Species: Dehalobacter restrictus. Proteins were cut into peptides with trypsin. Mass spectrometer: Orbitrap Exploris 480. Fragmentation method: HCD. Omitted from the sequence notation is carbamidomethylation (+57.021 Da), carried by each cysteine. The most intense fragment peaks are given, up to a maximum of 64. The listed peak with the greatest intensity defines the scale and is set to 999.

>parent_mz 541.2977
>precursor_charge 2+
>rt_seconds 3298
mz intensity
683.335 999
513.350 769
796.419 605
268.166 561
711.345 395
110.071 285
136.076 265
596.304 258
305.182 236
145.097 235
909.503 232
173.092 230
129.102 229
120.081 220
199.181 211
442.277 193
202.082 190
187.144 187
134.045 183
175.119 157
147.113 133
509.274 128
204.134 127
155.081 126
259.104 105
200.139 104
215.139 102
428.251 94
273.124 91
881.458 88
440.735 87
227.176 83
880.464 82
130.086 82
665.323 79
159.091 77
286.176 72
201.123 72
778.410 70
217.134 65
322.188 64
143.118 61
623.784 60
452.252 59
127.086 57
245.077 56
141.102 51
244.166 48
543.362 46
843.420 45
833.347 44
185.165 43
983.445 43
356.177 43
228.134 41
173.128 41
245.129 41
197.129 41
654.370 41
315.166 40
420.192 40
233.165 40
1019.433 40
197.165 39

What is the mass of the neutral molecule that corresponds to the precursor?
The calculation (m/z − 1.00728) × 2 returns 1080.581 Da.

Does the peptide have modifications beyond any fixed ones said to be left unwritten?
No modifications to list.

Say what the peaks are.
mz,ion
147.11,y1 +K
204.13,y2 +G
305.18,y3 +T
452.25,y4 +F
509.27,y5 +G
596.30,y6 +S
683.34,y7 +S
796.42,y8 +L
909.50,y9 +L
173.09,b2 +AT
286.18,b3 +L
129.10,y1-H2O
130.09,y1-NH3
665.32,y7-H2O
778.41,y8-H2O
155.08,b2-H2O
268.17,b3-H2O
145.10,a2
173.13,int(LS-CO)
187.14,int(TL-CO)
197.13,int(TL-H2O)
199.18,int(LL-CO)
201.12,int(LS)
215.14,int(TL)
227.18,int(LL)
120.08,immonium F

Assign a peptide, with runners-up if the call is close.
ATLLSSGFTGK (prob. 99%)

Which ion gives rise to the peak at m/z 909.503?
m/z 909.503 represents y9, namely the last 9 residues (LLSSGFTGK), charge 1+.